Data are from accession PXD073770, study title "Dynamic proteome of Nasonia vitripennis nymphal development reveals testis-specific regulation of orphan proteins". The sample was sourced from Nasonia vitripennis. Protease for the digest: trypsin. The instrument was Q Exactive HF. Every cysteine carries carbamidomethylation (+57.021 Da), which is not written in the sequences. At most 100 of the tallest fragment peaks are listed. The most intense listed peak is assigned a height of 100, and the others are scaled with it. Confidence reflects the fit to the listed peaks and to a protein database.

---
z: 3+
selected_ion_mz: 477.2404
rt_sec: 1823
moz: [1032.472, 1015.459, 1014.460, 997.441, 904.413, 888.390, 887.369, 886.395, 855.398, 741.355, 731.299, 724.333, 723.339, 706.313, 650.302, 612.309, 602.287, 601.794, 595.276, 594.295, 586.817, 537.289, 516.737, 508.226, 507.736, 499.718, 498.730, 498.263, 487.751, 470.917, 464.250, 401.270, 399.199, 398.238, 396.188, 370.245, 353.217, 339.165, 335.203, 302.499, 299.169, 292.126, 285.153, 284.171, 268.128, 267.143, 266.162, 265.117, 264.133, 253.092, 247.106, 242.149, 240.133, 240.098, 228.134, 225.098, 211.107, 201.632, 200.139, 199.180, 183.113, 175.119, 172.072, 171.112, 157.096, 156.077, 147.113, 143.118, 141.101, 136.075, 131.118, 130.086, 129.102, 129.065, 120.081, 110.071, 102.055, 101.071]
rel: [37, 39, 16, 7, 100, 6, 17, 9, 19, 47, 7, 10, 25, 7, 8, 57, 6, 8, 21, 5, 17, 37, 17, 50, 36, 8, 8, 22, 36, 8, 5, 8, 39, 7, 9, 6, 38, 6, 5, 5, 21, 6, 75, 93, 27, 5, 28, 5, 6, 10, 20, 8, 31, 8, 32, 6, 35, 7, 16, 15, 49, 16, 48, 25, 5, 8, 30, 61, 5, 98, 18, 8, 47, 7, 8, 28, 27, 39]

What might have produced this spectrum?
LNGIQYENVDHK (confidence 99%)

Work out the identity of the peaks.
{"147.113": "y1", "284.171": "y2", "399.199": "y3", "498.263": "y4", "612.309": "y5", "741.355": "y6", "904.413": "y7", "1032.472": "y8", "516.737": "y8^2+", "601.794": "y10^2+", "228.134": "b2", "285.153": "b3", "398.238": "b4", "129.102": "y1-18", "130.086": "y1-17", "266.162": "y2-18", "594.295": "y5-18", "595.276": "y5-17", "723.339": "y6-18", "724.333": "y6-17", "886.395": "y7-18", "1014.460": "y8-18", "1015.459": "y8-17", "507.736": "y8-18^2+", "508.226": "y8-17^2+", "650.302": "y11-17^2+", "211.107": "b2-17", "267.143": "b3-18", "268.128": "b3-17", "200.139": "a2", "370.245": "a4", "143.118": "int. GI-28", "171.112": "int. GI", "172.072": "int. NG", "225.098": "int. DH-28", "242.149": "int. IQ", "253.092": "int. DH", "264.133": "int. QY-28", "292.126": "int. QY", "299.169": "int. GIQ", "101.071": "imm Q", "102.055": "imm E", "110.071": "imm H", "136.075": "imm Y"}

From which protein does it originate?
Failed axon connections (A0A7M7HDJ2), residues 137 to 148; the same sequence is also encoded elsewhere (other genes: 1).

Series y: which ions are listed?
y1, y2, y3, y4, y5, y6, y7, y8 and y10.

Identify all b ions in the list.
b2, b3 and b4.

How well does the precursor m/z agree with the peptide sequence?
The theoretical value, m/z 477.2405, yields a relative error of -0.3 ppm.